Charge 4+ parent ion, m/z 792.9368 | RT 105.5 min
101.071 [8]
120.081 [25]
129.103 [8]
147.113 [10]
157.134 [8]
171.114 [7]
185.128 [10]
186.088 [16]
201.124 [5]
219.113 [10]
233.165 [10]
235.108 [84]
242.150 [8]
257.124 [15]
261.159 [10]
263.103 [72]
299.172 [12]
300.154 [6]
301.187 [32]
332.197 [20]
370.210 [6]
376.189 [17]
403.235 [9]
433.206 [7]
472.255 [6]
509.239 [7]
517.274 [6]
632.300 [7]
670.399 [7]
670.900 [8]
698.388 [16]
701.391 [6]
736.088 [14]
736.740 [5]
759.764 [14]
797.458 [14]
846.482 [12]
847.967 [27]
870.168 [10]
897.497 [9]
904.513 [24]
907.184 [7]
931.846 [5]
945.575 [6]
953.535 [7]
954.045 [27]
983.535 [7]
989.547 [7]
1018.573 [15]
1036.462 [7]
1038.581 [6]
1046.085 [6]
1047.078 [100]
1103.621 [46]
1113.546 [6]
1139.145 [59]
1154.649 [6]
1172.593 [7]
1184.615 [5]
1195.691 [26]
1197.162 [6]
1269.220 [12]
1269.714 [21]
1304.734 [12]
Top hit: DFLGQAFLALGEVIGGQGSRVERPLTGVPGK
Reliability: very high, 99%
Mods: none; Calculated monoisotopic mass: 3167.7091 Da; Intensity explained: 87%; Backbone bonds with an ion: 15 of 30; Protein match: Copine-9 (Cpne9, Q1RLL3); Order taken from the database: D1-F2, G15-V28, P29-G30
Labelled peaks: y1 (147.113), y3 (301.187), y17++ (847.967), y18++ (904.513), y19++ (954.045), y20++ (1018.573), y21++ (1047.078), y21+++ (698.388), y22++ (1103.621), y22+++ (736.088), y23++ (1139.145), y23+++ (759.764), y24++ (1195.691), y24+++ (797.458), y25++ (1269.220), y25+++ (846.482), y26++ (1304.734), y26+++ (870.168), y28+++ (931.846), b2 (263.103), b3 (376.189), b4 (433.206), b6 (632.300), y1-H2O (129.103), y21-NH3++ (1038.581), a2 (235.108), internal LA-CO (157.134), internal LG (171.114), internal LA (185.128), internal GQ (186.088), internal AF (219.113), internal FL-CO (233.165), internal ALG (242.150), internal GQA (257.124), internal FL (261.159), internal LGQ (299.172), internal LGE (300.154), internal AFL (332.197), internal LGQA (370.210), internal AFLA (403.235), internal SRVE (472.255), immonium Q (101.071), immonium F (120.081), y25++ M+1 (1269.714)

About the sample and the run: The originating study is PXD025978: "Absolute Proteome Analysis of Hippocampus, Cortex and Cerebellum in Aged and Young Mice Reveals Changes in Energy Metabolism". The biological source of the sample is Mus musculus. Sample details: strain: C57BL/10J; extract: SDS lysate, MED FASP LysC and trypsin digest. Digested with trypsin. Data were collected with HCD fragmentation on Q Exactive HF.